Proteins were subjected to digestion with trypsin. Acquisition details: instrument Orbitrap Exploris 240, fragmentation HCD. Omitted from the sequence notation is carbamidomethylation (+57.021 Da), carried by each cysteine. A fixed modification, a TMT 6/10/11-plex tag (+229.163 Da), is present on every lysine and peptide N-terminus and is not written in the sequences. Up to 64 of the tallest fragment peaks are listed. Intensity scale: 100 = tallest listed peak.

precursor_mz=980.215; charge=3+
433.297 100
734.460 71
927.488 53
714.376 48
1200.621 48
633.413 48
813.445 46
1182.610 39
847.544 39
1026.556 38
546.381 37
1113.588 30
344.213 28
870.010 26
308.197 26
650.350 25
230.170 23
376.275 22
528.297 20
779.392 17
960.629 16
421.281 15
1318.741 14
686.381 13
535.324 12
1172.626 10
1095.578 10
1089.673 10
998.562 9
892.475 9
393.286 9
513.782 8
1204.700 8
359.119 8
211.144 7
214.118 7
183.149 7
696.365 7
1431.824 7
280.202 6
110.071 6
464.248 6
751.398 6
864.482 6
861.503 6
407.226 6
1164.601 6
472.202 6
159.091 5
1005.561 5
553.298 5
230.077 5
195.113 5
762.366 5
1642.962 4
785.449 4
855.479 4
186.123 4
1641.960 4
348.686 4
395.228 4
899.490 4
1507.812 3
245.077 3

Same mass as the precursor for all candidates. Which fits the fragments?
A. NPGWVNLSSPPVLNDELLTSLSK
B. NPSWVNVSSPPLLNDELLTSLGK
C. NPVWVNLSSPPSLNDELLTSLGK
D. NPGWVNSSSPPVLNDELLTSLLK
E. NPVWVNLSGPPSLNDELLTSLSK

Chosen: B (NPSWVNVSSPPLLNDELLTSLGK). The counts of b and y ions that match are 2 for A, 22 for B, 13 for C, 2 for D and 2 for E.

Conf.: 0.99
Fragment assignments: immonium W = 159.091 | int(PL-28) = 183.149 | int(VN-28) = 186.123 | int(PP) = 195.113 | int(PL) = 211.144 | int(VN) = 214.118 | int(ND) = 230.077 | cleaved tag = 230.170 | int(DE) = 245.077 | int(PPL) = 308.197 | b1 = 344.213 | int(NDE) = 359.119 | y1 = 376.275 | int(SPPL) = 395.228 | int(PPLL) = 421.281 | y2 = 433.297 | int(LNDE) = 472.202 | b3 = 528.297 | int(PPLLN) = 535.324 | y3 = 546.381 | int(PLLND) = 553.298 | y4 = 633.413 | int(PPLLND) = 650.350 | a4 = 686.381 | b4-18 = 696.365 | b4 = 714.376 | y5 = 734.460 | a5 = 785.449 | b5 = 813.445 | y6 = 847.544 | y14-17^2 = 861.503 | y14^2 = 870.010 | a6 = 899.490 | b6 = 927.488 | y7 = 960.629 | a7 = 998.562 | b7 = 1026.556 | y8 = 1089.673 | b8-18 = 1095.578 | b8 = 1113.588 | a9 = 1172.626 | b9-18 = 1182.610 | b9 = 1200.621 | y9 = 1204.700 | y10 = 1318.741 | y11 = 1431.824 | b12 = 1507.812 | y13 = 1641.960 | y13+i = 1642.962